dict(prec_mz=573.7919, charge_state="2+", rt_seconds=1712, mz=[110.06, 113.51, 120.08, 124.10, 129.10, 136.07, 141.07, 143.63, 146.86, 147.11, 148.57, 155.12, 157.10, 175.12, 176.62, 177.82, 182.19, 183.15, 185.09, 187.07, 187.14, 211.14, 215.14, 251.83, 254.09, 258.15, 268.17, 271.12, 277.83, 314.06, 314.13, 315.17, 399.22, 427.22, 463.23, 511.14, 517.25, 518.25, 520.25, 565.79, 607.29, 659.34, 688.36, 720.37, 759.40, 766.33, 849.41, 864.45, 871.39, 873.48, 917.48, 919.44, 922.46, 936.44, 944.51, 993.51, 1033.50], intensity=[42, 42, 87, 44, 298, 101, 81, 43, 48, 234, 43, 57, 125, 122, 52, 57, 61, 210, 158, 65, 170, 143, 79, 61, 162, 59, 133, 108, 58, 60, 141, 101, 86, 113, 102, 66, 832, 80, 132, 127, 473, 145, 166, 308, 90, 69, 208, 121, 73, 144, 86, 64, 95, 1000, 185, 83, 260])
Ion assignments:
  147.11 y1 +K
  463.23 y4 +GMQ
  520.25 y5 +G
  607.29 y6 +S
  720.37 y7 +I
  849.41 y8 +E
  936.44 y9 +S
  1033.50 y10 +P
  517.25 y10++
  211.14 b2 +LP
  427.22 b4 +SE
  129.10 y1-H2O
  258.15 y2-NH3
  183.15 a2
  399.22 a4
  157.10 PS-CO internal
  185.09 PS internal
  314.13 PSE internal
  315.17 ISGG internal
Likeliest peptide: LPSEISGGMQK (very strong)
Mods: none; Calculated monoisotopic mass: 1145.5751 Da; Error: -5.1 ppm; Bonds covered: 8 of 10; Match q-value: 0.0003; From protein: ABC transporter related (Fjoh_0450, A5FMT5); Taxon: Flavobacterium johnsoniae; Stretches of unproven order: G8-Q10

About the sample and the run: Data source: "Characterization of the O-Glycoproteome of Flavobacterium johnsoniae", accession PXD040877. Sample: Flavobacterium johnsoniae UW101. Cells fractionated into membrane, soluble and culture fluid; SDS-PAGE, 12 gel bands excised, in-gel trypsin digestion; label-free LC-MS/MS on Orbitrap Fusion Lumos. The sample: strain: UW101; extract: SDS-PAGE gel bands, trypsin digest. For digestion, trypsin was used. Source instrument: Orbitrap Fusion Lumos.